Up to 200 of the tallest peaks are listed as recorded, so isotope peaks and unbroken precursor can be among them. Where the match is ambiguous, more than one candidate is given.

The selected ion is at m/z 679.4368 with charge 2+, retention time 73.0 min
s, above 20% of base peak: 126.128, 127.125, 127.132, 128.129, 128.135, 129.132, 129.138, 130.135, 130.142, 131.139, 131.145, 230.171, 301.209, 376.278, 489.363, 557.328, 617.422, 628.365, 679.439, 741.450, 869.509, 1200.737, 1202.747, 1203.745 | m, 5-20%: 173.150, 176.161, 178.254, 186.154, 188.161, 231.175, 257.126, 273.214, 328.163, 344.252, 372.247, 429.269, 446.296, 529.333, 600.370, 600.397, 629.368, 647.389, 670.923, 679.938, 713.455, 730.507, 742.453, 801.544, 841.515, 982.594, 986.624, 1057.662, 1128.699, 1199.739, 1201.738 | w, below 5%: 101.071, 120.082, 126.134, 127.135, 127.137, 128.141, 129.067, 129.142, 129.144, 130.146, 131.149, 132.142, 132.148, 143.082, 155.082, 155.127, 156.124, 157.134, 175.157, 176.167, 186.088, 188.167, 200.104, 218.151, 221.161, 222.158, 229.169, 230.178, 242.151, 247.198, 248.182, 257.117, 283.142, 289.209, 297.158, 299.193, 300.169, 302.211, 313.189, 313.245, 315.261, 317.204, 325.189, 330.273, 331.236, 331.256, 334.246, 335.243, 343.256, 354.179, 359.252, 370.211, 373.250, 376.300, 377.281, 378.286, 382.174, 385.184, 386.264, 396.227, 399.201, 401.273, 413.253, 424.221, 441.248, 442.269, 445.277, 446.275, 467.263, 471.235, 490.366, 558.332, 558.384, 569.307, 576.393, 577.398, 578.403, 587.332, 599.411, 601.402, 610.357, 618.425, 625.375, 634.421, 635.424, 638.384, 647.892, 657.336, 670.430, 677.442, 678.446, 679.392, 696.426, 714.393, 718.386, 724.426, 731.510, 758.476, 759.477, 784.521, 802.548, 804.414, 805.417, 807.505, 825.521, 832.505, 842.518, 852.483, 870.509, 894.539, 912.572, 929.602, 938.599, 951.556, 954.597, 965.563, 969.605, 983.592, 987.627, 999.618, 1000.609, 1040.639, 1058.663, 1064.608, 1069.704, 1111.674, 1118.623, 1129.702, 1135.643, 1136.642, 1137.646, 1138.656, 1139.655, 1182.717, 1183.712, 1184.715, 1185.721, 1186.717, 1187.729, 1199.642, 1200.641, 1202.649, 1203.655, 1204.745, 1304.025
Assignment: (tmt)-AAGQAIQLK(tmt) (0.99)
Elemental formula: C55[13C]8H110N14[15N]2O16
Precursor mass error: +7.0 ppm
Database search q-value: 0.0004
Protein: Glucose-6-phosphate isomerase (pgi, B8G1G1)
Position in protein: 457-465
Taxon: Desulfitobacterium hafniense
Assignments: 376.278 is y1; 489.363 is y2; 617.422 is y3; 730.507 is y4; 801.544 is y5; 401.273 is y5 2+; 929.602 is y6; 986.624 is y7; 1057.662 is y8; 529.333 is y8 2+; 301.209 is b1; 372.247 is b2; 429.269 is b3; 557.328 is b4; 628.365 is b5; 741.450 is b6; 869.509 is b7; 982.594 is b8; 359.252 is y1-NH3; 599.411 is y3-H2O; 600.397 is y3-NH3; 784.521 is y5-NH3; 912.572 is y6-NH3; 969.605 is y7-NH3; 1040.639 is y8-NH3; 610.357 is b5-H2O; 724.426 is b6-NH3; 852.483 is b7-NH3; 965.563 is b8-NH3; 273.214 is a1; 344.252 is a2; 600.370 is a5; 713.455 is a6; 841.515 is a7; 954.597 is a8; 670.430 is precursor-H2O 2+; 670.923 is precursor-NH3 2+; 679.439 is precursor 2+; 129.067 is internal-AG; 186.088 is internal-GQ; 200.104 is internal-QA; 242.151 is internal-IQ; 257.126 is internal-AGQ; 313.189 is internal-QAI; 328.163 is internal-AGQA; 370.211 is internal-GQAI; 441.248 is internal-QAIQ; 101.071 is immonium Q; 230.171 is intact tag; 126.128 is reporter ion; 126.134 is reporter ion; 127.125 is reporter ion; 127.132 is reporter ion; 127.135 is reporter ion; 127.137 is reporter ion; 128.129 is reporter ion; 128.135 is reporter ion; 128.141 is reporter ion; 129.132 is reporter ion; 129.138 is reporter ion; 129.142 is reporter ion; 129.144 is reporter ion; 130.135 is reporter ion; 130.142 is reporter ion; 130.146 is reporter ion; 131.139 is reporter ion; 131.145 is reporter ion; 131.149 is reporter ion; 132.142 is reporter ion isotope; 132.148 is reporter ion isotope; 231.175 is intact tag isotope; 302.211 is b1 isotope; 373.250 is b2 isotope; 377.281 is y1 isotope; 378.286 is y1 2nd isotope; 490.366 is y2 isotope; 558.332 is b4 isotope; 601.402 is y3-NH3 isotope; 618.425 is y3 isotope; 629.368 is b5 isotope; 679.938 is precursor 2+ isotope; 731.510 is y4 isotope; 742.453 is b6 isotope; 802.548 is y5 isotope; 842.518 is a7 isotope; 870.509 is b7 isotope; 983.592 is b8 isotope; 987.627 is y7 isotope; 1058.663 is y8 isotope

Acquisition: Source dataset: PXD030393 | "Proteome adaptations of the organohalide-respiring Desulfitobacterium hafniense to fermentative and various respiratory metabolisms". The material is from Desulfitobacterium hafniense DCB-2. Sample conditions: strain: DCB-2; material: cells; extract: OFF-Gel peptide fraction; fraction: 12. Digested with trypsin. The instrument in this experiment was Orbitrap Fusion Lumos; ions were fragmented by HCD.